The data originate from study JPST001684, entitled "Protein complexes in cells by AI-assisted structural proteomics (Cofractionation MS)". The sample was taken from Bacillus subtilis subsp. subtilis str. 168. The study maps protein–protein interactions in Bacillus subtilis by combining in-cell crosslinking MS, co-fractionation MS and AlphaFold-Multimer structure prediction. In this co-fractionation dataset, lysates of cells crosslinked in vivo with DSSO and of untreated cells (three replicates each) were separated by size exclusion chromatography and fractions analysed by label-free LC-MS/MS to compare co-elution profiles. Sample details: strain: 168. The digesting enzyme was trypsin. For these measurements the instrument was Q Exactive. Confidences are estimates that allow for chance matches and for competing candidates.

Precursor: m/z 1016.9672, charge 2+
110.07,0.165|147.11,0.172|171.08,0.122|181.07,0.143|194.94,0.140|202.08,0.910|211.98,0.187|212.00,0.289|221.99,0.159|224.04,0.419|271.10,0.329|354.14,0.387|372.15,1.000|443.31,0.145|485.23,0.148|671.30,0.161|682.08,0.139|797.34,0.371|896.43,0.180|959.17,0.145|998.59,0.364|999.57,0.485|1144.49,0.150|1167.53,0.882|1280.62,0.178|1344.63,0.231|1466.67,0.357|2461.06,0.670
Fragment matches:
- y1, 147.11
- y7, 797.34
- y8, 896.43
- y10, 1144.49
- y12, 1344.63
- b2, 202.08
- y12-CH4SO, 1280.62
- y14-CH4SO, 1466.67
- b3-H2O, 271.10
- b4-H2O, 372.15
- b5-H2O, 485.23
- b7-H2O, 671.30
Possible identities:
1) NSSTIDALSTM[Oxidation]VM[Oxidation]EGSMVK (confidence 45%)
2) NSSTIDALSTM[Oxidation]VMEGSM[Oxidation]VK (confidence 40%)
Too few site-determining ions to place the modification firmly.
Species: Bacillus subtilis